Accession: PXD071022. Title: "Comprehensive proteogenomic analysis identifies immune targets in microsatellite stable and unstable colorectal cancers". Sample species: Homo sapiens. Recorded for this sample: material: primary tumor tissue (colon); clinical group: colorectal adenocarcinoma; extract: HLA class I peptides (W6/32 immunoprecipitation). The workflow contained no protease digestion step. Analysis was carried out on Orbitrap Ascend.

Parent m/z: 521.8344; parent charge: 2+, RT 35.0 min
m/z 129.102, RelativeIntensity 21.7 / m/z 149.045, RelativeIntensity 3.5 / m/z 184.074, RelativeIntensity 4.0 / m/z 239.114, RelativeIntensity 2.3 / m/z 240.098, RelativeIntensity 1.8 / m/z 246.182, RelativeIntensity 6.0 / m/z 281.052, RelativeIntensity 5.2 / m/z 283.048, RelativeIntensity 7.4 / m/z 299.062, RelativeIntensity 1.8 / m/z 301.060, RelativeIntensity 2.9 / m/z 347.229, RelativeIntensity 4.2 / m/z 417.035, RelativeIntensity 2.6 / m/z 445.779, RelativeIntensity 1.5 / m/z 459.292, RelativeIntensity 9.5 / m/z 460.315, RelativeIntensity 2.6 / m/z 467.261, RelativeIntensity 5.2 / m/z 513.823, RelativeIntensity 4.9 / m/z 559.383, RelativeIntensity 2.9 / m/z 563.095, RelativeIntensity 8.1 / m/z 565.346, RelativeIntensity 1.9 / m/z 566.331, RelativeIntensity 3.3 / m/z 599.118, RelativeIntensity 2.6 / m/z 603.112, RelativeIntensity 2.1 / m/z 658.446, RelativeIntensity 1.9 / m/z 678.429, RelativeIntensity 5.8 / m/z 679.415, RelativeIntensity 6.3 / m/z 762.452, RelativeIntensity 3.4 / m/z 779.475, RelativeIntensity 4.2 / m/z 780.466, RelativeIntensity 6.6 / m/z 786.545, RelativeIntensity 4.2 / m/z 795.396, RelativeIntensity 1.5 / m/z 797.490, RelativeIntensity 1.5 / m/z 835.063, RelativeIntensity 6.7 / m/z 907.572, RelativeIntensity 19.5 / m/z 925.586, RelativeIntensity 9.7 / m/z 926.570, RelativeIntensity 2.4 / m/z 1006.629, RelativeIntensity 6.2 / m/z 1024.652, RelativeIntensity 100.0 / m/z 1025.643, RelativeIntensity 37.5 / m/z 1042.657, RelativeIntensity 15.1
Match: QQKVVITKV
Confidence in the match: very high
Also possible: -
Modifications: none
Chemical formula: C47H87N13O13
Precursor mass error: -0.4 ppm
Explained intensity: 31%
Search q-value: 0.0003
Precursor neutral mass: 1041.654 Da
Order not shown by the fragments: none
Annotated peaks:
m/z 129.102, RelativeIntensity 21.7, label none / m/z 149.045, RelativeIntensity 3.5, label none / m/z 184.074, RelativeIntensity 4.0, label none / m/z 239.114, RelativeIntensity 2.3, label b2-H2O / m/z 240.098, RelativeIntensity 1.8, label b2-NH3 / m/z 246.182, RelativeIntensity 6.0, label y2 / m/z 281.052, RelativeIntensity 5.2, label none / m/z 283.048, RelativeIntensity 7.4, label none / m/z 299.062, RelativeIntensity 1.8, label none / m/z 301.060, RelativeIntensity 2.9, label none / m/z 347.229, RelativeIntensity 4.2, label y3 / m/z 417.035, RelativeIntensity 2.6, label none / m/z 445.779, RelativeIntensity 1.5, label none / m/z 459.292, RelativeIntensity 9.5, label none / m/z 460.315, RelativeIntensity 2.6, label y4 / m/z 467.261, RelativeIntensity 5.2, label b4-NH3 / m/z 513.823, RelativeIntensity 4.9, label none / m/z 559.383, RelativeIntensity 2.9, label y5 / m/z 563.095, RelativeIntensity 8.1, label none / m/z 565.346, RelativeIntensity 1.9, label b5-H2O / m/z 566.331, RelativeIntensity 3.3, label b5-NH3 / m/z 599.118, RelativeIntensity 2.6, label none / m/z 603.112, RelativeIntensity 2.1, label none / m/z 658.446, RelativeIntensity 1.9, label y6 / m/z 678.429, RelativeIntensity 5.8, label b6-H2O / m/z 679.415, RelativeIntensity 6.3, label b6-NH3 / m/z 762.452, RelativeIntensity 3.4, label none / m/z 779.475, RelativeIntensity 4.2, label b7-H2O / m/z 780.466, RelativeIntensity 6.6, label b7-NH3 / m/z 786.545, RelativeIntensity 4.2, label y7 / m/z 795.396, RelativeIntensity 1.5, label none / m/z 797.490, RelativeIntensity 1.5, label b7 / m/z 835.063, RelativeIntensity 6.7, label none / m/z 907.572, RelativeIntensity 19.5, label b8-H2O / m/z 925.586, RelativeIntensity 9.7, label b8 / m/z 926.570, RelativeIntensity 2.4, label none / m/z 1006.629, RelativeIntensity 6.2, label none / m/z 1024.652, RelativeIntensity 100.0, label none / m/z 1025.643, RelativeIntensity 37.5, label none / m/z 1042.657, RelativeIntensity 15.1, label p